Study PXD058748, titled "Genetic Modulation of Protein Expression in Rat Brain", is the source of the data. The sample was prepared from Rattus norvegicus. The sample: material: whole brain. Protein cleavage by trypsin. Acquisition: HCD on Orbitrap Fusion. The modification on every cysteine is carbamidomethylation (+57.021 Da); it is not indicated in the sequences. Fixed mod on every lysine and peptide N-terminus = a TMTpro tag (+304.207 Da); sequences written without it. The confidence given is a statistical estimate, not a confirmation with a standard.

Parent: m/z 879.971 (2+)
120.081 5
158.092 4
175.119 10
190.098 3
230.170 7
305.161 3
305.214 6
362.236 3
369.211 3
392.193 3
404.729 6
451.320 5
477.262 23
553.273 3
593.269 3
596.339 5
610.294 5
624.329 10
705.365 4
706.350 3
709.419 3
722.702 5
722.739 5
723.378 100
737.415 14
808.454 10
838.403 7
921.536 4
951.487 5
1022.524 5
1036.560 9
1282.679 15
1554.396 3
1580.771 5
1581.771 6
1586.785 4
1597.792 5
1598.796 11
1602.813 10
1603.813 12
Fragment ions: {"y1 +R": 175.119, "y5": 553.273, "y6 +G": 610.294, "y7 +L": 723.378, "y8 +D": 838.403, "y9 +L": 951.487, "y10 +A": 1022.524, "y12 +FI": 1282.679, "b1 +G": 362.236, "b2 +D": 477.262, "b3 +F": 624.329, "b4 +I": 737.415, "b5 +A": 808.454, "b6 +L": 921.536, "b7 +D": 1036.560, "y1-NH3": 158.092, "y2-NH3": 305.161, "y3-NH3": 392.193, "y6-NH3": 593.269, "y7-H2O": 705.365, "y7-NH3": 706.350, "a3": 596.339, "a4": 709.419, "imm. F": 120.081, "tag ion": 305.214}
Top hit: GDFIALDLGGSSFR
ID confidence: 99%
Other contenders: none in contention
Modified residues: only the fixed ones; Calculated mass: 1757.9273 Da; Explained intensity: 74%; Bonds covered: 10 of 13; Protein: Hexokinase-1 (Hk1, P05708); Neutral mass: 1757.927 Da; Residues the ladder does not order: G10-F13